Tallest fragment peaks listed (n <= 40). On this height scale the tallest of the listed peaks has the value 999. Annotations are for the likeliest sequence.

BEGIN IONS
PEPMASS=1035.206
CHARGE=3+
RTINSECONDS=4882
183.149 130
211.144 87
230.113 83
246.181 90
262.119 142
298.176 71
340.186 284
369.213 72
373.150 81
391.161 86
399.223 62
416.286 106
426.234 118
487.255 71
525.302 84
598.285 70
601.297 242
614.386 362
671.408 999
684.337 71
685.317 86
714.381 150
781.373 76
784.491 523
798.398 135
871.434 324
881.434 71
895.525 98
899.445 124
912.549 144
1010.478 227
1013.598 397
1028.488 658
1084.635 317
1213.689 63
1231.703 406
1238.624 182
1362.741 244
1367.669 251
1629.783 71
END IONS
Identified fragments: 246.181 y2 +VK, 416.286 y4 +GL, 614.386 y6 +PT, 671.408 y7 +G, 784.491 y8 +I, 912.549 y9 +Q, 1013.598 y10 +T, 1084.635 y11 +A, 1231.703 y12 +F, 1362.741 y13 +M, 298.176 b3 +SPL, 399.223 b4 +T, 685.317 b7 +GND, 798.398 b8 +L, 899.445 b9 +T, 1028.488 b10 +E, 1238.624 b12 +PI, 1367.669 b13 +E, 895.525 y9-NH3, 1213.689 y12-H2O, 781.373 b8-NH3, 881.434 b9-H2O, 1010.478 b10-H2O, 183.149 int PL-CO, 211.144 int PL, 230.113 int TQ, 262.119 int FN, 340.186 int EPI, 369.213 int PLTG, 373.150 int EFN-H2O, 391.161 int EFN, 487.255 int PIEF, 598.285 int PLTGND, 601.297 int PIEFN, 714.381 int PIEFNL
Peptide: SPLTGNDLTEPIEFNLMFATQIGPTGLVK 99%
PTMs: none; Formula: C140H223N33O44S; Calculated mass: 3102.5947 Da; Share of listed intensity explained: 91%; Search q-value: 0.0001; Order not shown by the fragments: S1-L3, G5-D7, P11-I12, F14-L16, P24-T25, G26-L27, V28-K29

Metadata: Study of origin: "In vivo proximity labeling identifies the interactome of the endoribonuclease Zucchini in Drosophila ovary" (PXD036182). Sample source (organism): Drosophila melanogaster. The sample: material: ovary; genotype: transgenic Zucchini-TurboID; treatment: bait: Zucchini-TurboID; extract: streptavidin-enriched biotinylated peptides. Proteolysis was carried out with trypsin. Instrument: Orbitrap Eclipse (fragmentation by HCD).